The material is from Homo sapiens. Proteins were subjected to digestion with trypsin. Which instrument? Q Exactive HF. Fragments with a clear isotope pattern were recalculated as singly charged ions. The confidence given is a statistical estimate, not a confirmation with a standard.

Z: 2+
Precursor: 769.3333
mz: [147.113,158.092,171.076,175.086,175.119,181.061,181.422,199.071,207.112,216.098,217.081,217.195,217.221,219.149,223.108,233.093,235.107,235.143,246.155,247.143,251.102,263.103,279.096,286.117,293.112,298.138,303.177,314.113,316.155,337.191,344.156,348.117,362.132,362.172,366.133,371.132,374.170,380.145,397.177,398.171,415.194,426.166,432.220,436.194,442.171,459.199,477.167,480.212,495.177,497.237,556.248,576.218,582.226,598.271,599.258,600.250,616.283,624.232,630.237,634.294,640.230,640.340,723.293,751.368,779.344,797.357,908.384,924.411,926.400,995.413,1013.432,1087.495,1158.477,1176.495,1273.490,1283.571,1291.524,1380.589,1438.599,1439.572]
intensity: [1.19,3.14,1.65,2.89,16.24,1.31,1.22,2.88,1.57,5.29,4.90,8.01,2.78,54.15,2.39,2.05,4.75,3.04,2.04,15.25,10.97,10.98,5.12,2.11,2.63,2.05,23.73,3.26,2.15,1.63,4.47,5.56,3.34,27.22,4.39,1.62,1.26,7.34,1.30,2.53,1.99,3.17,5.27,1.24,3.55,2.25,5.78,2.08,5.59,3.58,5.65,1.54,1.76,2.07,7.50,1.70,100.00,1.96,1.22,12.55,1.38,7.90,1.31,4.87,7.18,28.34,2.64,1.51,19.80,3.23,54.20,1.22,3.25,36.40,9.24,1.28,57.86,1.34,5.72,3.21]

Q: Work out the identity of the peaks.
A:
* 175.12 = y1
* 246.16 = y2
* 303.18 = y3
* 432.22 = y4
* 634.29 = y5
* 797.36 = y6
* 926.40 = y7
* 1013.43 = y8
* 1176.50 = y9
* 1291.52 = y10
* 1438.60 = y11
* 247.14 = b2
* 362.17 = b3
* 158.09 = y1-NH3
* 415.19 = y4-NH3
* 616.28 = y5-H2O
* 779.34 = y6-H2O
* 908.38 = y7-H2O
* 995.41 = y8-H2O
* 1158.48 = y9-H2O
* 723.29 = b6-H2O
* 219.15 = a2
* 199.07 = int SE-H2O
* 217.08 = int SE
* 223.11 = int YS-CO
* 233.09 = int YS-H2O
* 235.11 = int FD-CO
* 251.10 = int YS
* 263.10 = int FD
* 279.10 = int DY
* 293.11 = int EY
* 362.13 = int YSE-H2O
* 380.15 = int YSE
* 426.17 = int FDY
* 624.23 = int EYW(+15.99)E

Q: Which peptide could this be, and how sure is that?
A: VFDYSEYW(+15.99)EGAR
Estimated confidence: 90%
Close rivals: nothing close

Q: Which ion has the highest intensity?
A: m/z 616.283 is due to y5-H2O, that is, the last 5 residues (WEGAR), charge 1+ after loss of water.

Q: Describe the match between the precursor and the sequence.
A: Since the calculated m/z is 769.3333, the error works out to 0.0 ppm.

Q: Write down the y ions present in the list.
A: y1, y2, y3, y4, y5, y6, y7, y8, y9, y10 and y11.

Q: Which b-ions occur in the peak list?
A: b2 and b3.